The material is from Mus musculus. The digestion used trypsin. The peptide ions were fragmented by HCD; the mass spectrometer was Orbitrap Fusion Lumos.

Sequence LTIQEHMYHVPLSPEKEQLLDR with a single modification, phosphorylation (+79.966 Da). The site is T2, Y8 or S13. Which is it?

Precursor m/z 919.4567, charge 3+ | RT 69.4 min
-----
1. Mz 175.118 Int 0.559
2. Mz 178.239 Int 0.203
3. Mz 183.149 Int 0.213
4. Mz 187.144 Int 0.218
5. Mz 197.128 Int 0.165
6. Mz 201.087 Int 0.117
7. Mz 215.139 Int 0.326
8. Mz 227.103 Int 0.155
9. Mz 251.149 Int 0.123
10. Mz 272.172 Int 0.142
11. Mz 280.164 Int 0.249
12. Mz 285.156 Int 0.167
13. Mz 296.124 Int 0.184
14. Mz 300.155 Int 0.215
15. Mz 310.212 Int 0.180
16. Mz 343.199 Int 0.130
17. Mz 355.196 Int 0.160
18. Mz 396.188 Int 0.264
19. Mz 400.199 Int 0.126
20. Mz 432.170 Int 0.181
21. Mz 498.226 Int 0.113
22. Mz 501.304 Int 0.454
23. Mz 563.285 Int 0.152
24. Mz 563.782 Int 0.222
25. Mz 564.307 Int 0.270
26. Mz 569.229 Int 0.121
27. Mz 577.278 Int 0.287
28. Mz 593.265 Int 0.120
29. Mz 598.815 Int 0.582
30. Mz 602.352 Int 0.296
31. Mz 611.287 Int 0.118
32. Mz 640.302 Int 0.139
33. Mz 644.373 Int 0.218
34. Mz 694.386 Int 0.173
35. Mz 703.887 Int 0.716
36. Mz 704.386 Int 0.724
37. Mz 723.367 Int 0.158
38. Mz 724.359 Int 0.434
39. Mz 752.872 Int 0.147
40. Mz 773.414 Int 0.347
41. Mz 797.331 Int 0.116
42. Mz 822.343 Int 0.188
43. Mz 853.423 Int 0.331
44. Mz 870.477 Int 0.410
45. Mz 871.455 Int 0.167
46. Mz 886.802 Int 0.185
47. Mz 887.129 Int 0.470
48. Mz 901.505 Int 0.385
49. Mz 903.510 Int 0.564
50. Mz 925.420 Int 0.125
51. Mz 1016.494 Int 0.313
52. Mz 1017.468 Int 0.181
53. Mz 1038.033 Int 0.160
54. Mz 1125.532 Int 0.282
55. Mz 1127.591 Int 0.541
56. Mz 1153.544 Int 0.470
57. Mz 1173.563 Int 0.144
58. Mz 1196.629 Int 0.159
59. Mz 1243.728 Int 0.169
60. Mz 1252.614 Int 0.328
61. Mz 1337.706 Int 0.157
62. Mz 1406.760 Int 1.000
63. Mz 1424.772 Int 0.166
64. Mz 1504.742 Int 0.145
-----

Judged by b8 at 1016.494, b9 at 1153.544 and b10 at 1252.614, the fit is to S13 and not to Y8. ion(s): b7 at 853.423, b9 at 1153.544 and b10 at 1252.614 | fits: S13 | does not fit: T2. It is on S13, making the peptide LTIQEHMYHVPLS[+79.9663]PEKEQLLDR.

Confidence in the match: secure, 99%
Labelled peaks: {"y1": 175.118, "a2": 187.144, "b2-H2O": 197.128, "b2": 215.139, "int. PE": 227.103, "b3-H2O": 310.212, "int. TIQ": 343.199, "int. PEK": 355.196, "int. YHV": 400.199, "int. HMY": 432.170, "y9++": 564.307, "int. HMYH": 569.229, "b9++": 577.278, "y10-H3PO4++": 598.815, "y5": 644.373, "y12-H3PO4++": 703.887, "y12-H3PO4++ 13C": 704.386, "b12-NH3++": 723.367, "y12++": 752.872, "y6": 773.414, "b7": 853.423, "precursor-H3PO4+++": 886.802, "precursor-H3PO4+++ 13C": 887.129, "y7": 901.505, "b8": 1016.494, "b9": 1153.544, "y10-H3PO4": 1196.629, "b10": 1252.614, "y12-H3PO4": 1406.760, "y12": 1504.742}